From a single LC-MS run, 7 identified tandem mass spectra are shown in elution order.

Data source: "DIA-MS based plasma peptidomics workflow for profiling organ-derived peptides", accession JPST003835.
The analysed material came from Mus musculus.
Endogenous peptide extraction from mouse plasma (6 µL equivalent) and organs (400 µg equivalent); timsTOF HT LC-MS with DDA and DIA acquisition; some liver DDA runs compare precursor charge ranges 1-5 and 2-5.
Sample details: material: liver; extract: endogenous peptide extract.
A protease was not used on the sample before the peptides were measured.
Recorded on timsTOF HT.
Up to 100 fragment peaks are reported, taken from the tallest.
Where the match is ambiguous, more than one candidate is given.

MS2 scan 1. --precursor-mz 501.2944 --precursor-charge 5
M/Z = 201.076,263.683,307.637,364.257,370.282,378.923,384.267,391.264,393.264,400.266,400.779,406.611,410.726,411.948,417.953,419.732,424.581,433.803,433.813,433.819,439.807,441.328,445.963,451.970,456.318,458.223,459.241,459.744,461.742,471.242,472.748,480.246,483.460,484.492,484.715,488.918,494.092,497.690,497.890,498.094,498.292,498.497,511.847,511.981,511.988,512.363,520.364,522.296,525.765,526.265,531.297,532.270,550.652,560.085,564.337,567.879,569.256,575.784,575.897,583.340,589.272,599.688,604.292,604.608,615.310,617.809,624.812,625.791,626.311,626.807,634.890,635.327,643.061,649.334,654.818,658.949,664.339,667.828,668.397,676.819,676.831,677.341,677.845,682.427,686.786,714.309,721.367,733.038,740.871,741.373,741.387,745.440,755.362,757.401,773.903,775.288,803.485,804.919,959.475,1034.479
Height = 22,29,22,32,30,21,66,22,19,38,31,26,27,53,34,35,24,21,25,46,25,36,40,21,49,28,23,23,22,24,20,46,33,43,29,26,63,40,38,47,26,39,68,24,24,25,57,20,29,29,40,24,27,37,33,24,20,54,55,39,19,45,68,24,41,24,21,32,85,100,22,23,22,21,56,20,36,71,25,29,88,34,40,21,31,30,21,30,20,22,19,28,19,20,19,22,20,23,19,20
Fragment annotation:
- y6, 664.339
- y7++ +R, 410.726
- y10++ +TND, 575.784
- y11++ +T, 626.311
- y12++ +T, 676.831
- y13++ +K, 740.871
- y14++ +K, 804.919
- b7++, 391.264
- b9++ +LK, 511.847
- b10++ +K, 575.897
- b10+++, 384.267
- b11+++ +T, 417.953
- y8-H2O++, 459.241
- y12-H2O++, 667.828
- p-H2O^5, 497.690
- p-NH3^5, 497.890
- int. KLK, 370.282
- y8-H2O++ iso1, 459.744
- p-NH3^5 iso1, 498.094
- p-NH3^5 iso2, 498.292
- p-NH3^5 iso3, 498.497
- y11++ iso1, 626.807
- y13++ iso1, 741.373
Top hit: AIRRGVKLKKTTTNDRSAPRFS
Reliability: 0.90
Cleavages seen: 8 of 21; Source protein: Protein MTSS 1 (Mtss1, Q8R1S4)

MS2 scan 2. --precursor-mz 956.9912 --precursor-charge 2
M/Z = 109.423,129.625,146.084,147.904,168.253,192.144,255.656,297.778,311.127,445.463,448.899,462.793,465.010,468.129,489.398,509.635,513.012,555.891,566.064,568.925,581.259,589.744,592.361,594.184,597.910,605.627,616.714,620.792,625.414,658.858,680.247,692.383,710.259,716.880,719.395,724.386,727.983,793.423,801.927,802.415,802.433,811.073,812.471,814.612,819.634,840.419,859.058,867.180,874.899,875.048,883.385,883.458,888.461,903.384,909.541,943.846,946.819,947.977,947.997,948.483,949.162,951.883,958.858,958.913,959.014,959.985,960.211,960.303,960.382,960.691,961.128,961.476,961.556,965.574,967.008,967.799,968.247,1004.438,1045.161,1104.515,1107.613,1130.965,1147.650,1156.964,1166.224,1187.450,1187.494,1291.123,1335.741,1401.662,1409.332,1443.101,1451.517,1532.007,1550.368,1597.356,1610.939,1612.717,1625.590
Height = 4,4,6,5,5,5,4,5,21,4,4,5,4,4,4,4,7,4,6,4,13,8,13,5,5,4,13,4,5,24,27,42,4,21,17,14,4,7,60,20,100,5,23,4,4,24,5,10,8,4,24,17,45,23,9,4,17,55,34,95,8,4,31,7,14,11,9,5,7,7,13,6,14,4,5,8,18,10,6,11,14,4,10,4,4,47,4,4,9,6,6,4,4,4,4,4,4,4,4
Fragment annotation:
- y2 +YE, 311.127
- y5 +NGV, 581.259
- y9, 903.384
- y10 +T, 1004.438
- y17++, 888.461
- b5, 592.361
- b8 +AFV, 909.541
- b10 +TH, 1147.650
- b16++, 801.927
- b17++ +Y, 883.458
- b7-NH3, 793.423
- p-H2O++, 947.977
- p-NH3++, 948.483
- b16++ iso1, 802.433
Top hit: HPKTKAFVTHGGANGVYE
Reliability: 0.85
Cleavages seen: 8 of 17

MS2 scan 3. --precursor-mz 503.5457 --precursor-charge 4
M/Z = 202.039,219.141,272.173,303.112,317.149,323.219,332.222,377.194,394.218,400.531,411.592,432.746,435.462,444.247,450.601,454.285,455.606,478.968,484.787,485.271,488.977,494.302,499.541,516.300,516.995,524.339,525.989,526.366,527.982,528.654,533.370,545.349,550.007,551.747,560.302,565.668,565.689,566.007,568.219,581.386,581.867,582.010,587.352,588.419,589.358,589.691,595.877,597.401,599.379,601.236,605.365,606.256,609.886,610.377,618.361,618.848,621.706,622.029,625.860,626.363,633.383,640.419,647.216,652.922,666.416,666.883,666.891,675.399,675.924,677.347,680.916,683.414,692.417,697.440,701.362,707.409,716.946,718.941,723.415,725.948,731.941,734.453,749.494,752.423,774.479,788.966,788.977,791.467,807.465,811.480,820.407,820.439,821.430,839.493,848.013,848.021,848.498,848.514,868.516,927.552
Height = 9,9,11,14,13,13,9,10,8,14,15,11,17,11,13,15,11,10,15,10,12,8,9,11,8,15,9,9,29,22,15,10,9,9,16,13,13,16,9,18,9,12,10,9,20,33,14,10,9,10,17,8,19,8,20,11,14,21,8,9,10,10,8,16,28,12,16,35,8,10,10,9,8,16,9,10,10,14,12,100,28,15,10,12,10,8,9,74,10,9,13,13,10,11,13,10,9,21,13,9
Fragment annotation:
- y3 +VIT, 332.222
- y5 +KK, 588.419
- y6++ +G, 323.219
- y12++, 640.419
- y13++ +N, 697.440
- y14++ +G, 725.948
- y15++ +M, 791.467
- y15+++, 527.982
- y16++ +I, 848.013
- y16+++, 565.668
- y17+++ +A, 589.358
- y18+++ +S, 618.361
- b4, 317.149
- y14-H2O++, 716.946
- y16-NH3++, 839.493
- int. MGN, 303.112
- y16+++ iso1, 566.007
- y17+++ iso1, 589.691
- y16++ iso1, 848.514
Top hit: SASAIMGNAKVKAHGKKVIT
Reliability: 0.99
Cleavages seen: 10 of 19

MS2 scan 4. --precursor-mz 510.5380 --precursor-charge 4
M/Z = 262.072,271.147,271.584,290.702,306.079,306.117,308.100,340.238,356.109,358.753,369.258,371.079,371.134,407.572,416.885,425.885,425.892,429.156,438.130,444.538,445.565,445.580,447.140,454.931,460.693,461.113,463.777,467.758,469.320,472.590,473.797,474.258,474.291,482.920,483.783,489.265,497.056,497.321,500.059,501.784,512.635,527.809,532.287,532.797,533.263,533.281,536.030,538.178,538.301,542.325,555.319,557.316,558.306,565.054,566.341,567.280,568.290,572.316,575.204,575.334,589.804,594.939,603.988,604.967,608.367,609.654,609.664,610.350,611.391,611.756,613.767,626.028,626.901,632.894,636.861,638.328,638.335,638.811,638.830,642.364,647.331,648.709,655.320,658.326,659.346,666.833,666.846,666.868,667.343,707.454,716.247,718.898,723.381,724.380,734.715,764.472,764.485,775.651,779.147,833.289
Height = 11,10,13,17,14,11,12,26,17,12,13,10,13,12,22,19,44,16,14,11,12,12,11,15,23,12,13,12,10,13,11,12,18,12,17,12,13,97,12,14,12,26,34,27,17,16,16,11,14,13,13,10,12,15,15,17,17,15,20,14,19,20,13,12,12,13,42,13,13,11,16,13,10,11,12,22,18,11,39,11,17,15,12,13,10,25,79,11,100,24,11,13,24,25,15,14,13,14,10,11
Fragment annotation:
- y9++, 532.287
- y10++ +D, 589.804
- y11++ +P, 638.328
- y11+++, 425.892
- y12++ +G, 666.846
- y13++ +L, 723.381
- y16+++ +RQP, 609.664
- b3 +VIR, 369.258
- b4 +Q, 497.321
- b6 +PL, 707.454
- b7 +G, 764.472
- y12-NH3++, 658.326
- a4, 469.320
- y12++ iso1, 667.343
Top hit: VIRQPLGPDGSQGFKQRR
Reliability: 0.90
Cleavages seen: 8 of 17; Source protein: SUZ RNA-binding domain-containing (Szrd1, Q6NXN1)

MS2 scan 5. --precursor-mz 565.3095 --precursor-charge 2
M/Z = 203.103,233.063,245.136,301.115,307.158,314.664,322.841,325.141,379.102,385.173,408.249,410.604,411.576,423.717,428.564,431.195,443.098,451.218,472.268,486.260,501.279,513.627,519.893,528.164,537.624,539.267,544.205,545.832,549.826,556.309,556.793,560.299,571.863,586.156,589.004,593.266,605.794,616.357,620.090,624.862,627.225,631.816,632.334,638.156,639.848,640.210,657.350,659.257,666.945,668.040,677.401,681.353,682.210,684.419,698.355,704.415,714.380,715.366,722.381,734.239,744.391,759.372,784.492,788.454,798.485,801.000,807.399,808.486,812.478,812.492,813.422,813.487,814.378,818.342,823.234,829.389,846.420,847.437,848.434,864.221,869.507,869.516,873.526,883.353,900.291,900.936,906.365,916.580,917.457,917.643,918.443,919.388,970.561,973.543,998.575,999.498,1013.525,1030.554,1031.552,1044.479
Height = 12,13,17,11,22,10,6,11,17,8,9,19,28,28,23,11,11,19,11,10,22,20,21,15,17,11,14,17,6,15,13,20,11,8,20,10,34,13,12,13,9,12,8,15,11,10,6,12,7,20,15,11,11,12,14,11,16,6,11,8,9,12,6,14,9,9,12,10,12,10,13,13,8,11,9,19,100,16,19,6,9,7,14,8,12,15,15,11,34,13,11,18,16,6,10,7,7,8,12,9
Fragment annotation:
- y5, 593.266
- y7 +PR, 846.420
- y7++, 423.717
- y8 +A, 917.457
- y9 +L, 1030.554
- b6, 684.419
- b7 +Q, 812.478
- b8 +G, 869.507
- y3-NH3, 301.115
- y7-NH3, 829.389
- y9-NH3, 1013.525
- p-H2O++, 556.309
- p-NH3++, 556.793
- int. APRF, 472.268
Top hit: VLAPRFQGQN
Reliability: 0.99
Cleavages seen: 7 of 9; Source protein: Large ribosomal subunit protein bL17m (Mrpl17, Q9D8P4)

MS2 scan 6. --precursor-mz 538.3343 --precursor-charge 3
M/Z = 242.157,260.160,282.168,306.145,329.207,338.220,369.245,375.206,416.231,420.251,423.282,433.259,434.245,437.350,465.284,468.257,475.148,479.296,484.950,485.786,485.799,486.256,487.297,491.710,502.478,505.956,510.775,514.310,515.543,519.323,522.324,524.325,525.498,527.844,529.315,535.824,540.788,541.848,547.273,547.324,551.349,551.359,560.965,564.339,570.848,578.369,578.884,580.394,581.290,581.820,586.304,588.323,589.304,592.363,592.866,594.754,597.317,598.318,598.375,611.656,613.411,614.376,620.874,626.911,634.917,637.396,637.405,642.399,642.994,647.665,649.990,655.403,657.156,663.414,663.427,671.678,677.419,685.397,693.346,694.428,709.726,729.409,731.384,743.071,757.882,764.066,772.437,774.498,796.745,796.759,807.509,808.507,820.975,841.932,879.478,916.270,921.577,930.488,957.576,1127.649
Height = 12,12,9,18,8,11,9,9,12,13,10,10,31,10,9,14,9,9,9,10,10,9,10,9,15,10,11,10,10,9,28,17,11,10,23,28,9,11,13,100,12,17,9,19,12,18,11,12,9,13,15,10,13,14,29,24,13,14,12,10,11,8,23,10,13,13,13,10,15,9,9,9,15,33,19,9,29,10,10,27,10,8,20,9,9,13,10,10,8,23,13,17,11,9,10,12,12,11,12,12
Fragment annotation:
- y2 +IQ, 260.160
- b3 +TGF, 306.145
- b4 +K, 434.245
- b5 +I, 547.324
- b7 +PQ, 772.437
- b10++ +KGI, 535.824
- b11++ +L, 592.363
- b13++ +IG, 677.419
- b4-H2O, 416.231
- b5-H2O, 529.315
Top hit: TGFKIPQKGILIGIQ
Reliability: 0.99
Cleavages seen: 7 of 14; Source protein: Carbamoyl-phosphate synthase [ammonia], mitochondrial (Cps1, Q8C196)

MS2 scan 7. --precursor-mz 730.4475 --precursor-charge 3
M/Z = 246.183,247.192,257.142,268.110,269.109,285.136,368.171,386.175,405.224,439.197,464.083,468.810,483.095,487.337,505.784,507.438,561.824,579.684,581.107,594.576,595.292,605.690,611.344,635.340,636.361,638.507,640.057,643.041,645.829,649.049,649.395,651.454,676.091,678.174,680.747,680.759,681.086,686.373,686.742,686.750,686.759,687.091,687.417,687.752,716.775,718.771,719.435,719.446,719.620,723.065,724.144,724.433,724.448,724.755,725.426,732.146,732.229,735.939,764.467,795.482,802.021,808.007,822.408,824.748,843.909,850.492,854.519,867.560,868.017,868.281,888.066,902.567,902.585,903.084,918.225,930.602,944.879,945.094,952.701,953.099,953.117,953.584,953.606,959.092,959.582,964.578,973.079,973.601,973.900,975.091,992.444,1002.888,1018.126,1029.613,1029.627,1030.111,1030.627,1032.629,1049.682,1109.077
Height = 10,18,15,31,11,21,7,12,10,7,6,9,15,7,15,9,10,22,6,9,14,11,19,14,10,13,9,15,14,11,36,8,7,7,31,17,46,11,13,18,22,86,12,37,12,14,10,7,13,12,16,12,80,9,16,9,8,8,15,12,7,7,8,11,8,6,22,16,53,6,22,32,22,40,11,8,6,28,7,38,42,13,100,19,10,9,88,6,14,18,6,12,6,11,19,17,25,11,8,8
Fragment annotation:
- y6, 651.454
- y16++, 902.585
- y17++ +T, 953.099
- b2 +FH, 285.136
- b3 +T, 386.175
- b7++, 405.224
- b15++, 868.017
- b17++ +PI, 973.079
- b18++ +L, 1029.627
- b3-H2O, 368.171
- b6-H2O, 635.340
- b17-NH3++, 964.578
- a2, 257.142
- p-H2O+++, 724.448
- y16++ iso1, 903.084
Top hit: FHTAPVRSLFLLRPVPILL
Reliability: 0.90
Cleavages seen: 7 of 18; Source protein: Phosphatidylserine decarboxylase proenzyme, mitochondrial (Pisd, Q8BSF4)